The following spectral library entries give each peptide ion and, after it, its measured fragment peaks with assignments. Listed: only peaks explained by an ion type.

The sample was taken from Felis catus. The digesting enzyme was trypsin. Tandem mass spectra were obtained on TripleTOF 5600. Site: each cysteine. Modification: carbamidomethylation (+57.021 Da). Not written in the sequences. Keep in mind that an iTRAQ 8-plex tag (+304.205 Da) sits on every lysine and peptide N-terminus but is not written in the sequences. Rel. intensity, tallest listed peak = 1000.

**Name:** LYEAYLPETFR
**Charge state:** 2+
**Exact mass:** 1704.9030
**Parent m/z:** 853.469
#MZ|Relative intensity|Ion
1288.6135|382|y10
1125.5361|259|y9
1057.5846|344|b6
925.4824|307|y7
781.4448|425|b4
710.4061|374|b3
649.3182|425|y5
632.3128|313|y5-NH3
418.2921|1000|b1
175.1206|524|y1
Confidence in the match: 0.99

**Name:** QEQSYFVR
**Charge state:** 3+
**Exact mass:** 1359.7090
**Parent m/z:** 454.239
#MZ|Relative intensity|Ion
799.4173|175|y6
671.3594|413|y5
562.3108|190|b2
433.2659|1000|b1
421.2572|615|y3
405.2833|172|a1
305.2123|284|tag ion
274.1872|243|y2
257.1643|211|y2-NH3
175.1187|776|y1
158.0933|200|y1-NH3
136.0755|919|Y immonium
102.0542|203|E immonium
Confidence in the match: 0.99

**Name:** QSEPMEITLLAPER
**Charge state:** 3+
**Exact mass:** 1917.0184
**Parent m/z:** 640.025
#MZ|Relative intensity|Ion
1006.4784|290|b6
799.4756|287|y7
649.3498|431|b3
585.3414|262|y5
472.2508|291|y4
433.2735|222|b1
175.1176|1000|y1
Confidence in the match: 0.99